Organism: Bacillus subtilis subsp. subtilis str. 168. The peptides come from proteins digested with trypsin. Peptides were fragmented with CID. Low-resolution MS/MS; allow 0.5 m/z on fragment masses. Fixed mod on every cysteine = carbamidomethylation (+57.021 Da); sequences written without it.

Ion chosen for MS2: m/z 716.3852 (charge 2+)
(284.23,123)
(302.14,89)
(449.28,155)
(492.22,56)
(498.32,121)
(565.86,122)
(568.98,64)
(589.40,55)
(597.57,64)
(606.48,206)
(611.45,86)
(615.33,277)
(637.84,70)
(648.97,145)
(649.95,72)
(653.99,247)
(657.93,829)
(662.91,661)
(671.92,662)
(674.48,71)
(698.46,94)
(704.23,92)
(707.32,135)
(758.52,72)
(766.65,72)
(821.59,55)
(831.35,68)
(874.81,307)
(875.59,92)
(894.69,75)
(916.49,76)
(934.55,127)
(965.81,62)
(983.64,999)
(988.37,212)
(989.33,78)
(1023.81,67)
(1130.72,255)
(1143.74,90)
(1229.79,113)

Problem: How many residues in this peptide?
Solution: Length: 13 residues.

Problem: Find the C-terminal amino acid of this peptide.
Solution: Residue: alanine (A).

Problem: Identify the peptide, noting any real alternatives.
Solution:
- STIFPQFIGHTIA 99%

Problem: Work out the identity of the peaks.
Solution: y9 (983.64); b12++ (671.92); b12-H2O++ (662.91); b11++ (615.33); y10 (1130.72); b4 (449.28); p-H2O++ (707.32); b8 (934.55); b3-H2O (284.23); y10++ (565.86); y5 (498.32); b11 (1229.79); b3 (302.14); y6 (611.45); b8-H2O (916.49); y7 (758.52); b6 (674.48); y9++ (492.22); b7 (821.59)

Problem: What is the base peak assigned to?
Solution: That peak, m/z 983.64, is y9: the last 9 residues (PQFIGHTIA), charge 1+.

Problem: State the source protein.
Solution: Small ribosomal subunit protein uS19 (rpsS, P21476), residues 38 to 50.

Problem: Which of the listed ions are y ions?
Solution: y5, y6, y7, y9 and y10.